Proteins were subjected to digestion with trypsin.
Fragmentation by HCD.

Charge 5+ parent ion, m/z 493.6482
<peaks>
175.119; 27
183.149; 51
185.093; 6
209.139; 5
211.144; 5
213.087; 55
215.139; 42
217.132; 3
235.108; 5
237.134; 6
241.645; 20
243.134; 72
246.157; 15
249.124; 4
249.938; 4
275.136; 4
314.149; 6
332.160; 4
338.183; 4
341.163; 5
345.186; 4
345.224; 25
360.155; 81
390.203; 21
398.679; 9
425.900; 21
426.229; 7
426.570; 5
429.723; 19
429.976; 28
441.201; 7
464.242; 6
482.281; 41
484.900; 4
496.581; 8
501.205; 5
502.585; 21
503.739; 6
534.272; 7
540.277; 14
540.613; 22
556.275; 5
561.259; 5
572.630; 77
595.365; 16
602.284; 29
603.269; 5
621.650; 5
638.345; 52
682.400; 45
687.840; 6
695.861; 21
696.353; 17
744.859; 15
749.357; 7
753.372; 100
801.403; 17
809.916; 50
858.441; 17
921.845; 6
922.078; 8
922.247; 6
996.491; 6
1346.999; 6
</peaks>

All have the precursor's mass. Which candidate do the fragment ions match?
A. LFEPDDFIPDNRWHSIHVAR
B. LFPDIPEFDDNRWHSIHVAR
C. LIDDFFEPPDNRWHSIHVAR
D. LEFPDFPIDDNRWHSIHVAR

LEFPDFPIDDNRWHSIHVAR, listed as D. In terms of matched b and y ions, the counts are 14 for A, 14 for B, 11 for C and 22 for D.

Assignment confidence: confident, 99%
Peak identities:
y12++: 753.372
internal FPD: 360.155
y14+++: 572.630
b2: 243.134
internal PD: 213.087
y10++: 638.345
internal PI-CO: 183.149
y13++: 809.916
y6: 682.400
a2: 215.139
y4: 482.281
b5: 602.284
y1: 175.119
y3: 345.224
y13+++ iso1: 540.613
y12+++: 502.585
y11++: 695.861
b3: 390.203
y10+++: 425.900
y4++: 241.645
y14++: 858.441
y13-NH3++: 801.403
y5: 595.365
y2: 246.157
y12-NH3++: 744.859
y13+++: 540.277
internal PIDD: 441.201
b6: 749.357
y11+++: 464.242
internal PD-CO: 185.093
internal HV: 237.134
internal PI: 211.144
internal HV-CO: 209.139
y15+++: 621.650
internal DDNR: 501.205
internal HSI: 338.183